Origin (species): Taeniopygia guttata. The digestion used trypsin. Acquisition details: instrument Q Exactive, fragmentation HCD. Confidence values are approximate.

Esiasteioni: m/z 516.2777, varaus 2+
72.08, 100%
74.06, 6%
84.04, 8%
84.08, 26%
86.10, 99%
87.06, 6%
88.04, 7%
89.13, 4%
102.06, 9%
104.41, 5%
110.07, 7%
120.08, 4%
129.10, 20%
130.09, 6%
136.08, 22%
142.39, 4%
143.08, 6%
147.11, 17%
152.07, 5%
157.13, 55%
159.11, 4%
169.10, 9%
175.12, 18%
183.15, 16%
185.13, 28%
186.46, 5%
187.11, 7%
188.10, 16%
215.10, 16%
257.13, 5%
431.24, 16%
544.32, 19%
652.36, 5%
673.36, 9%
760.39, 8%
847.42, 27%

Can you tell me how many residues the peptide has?
10 residues long.

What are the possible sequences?
ALSSELANAR
Match confidence: 99%

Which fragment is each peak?
175.12 (y1); 431.24 (y4); 544.32 (y5); 673.36 (y6); 760.39 (y7); 847.42 (y8); 185.13 (b2); 157.13 (a2); 84.04 (immonium E-H2O); 86.10 (immonium L/I); 87.06 (immonium N); 102.06 (immonium E)

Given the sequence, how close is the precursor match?
The m/z should be 516.2776 in theory, so the error is +0.1 ppm.

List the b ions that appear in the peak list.
b2.

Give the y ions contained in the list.
y1, y4, y5, y6, y7 and y8.

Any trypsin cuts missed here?
Missed cleavages: none.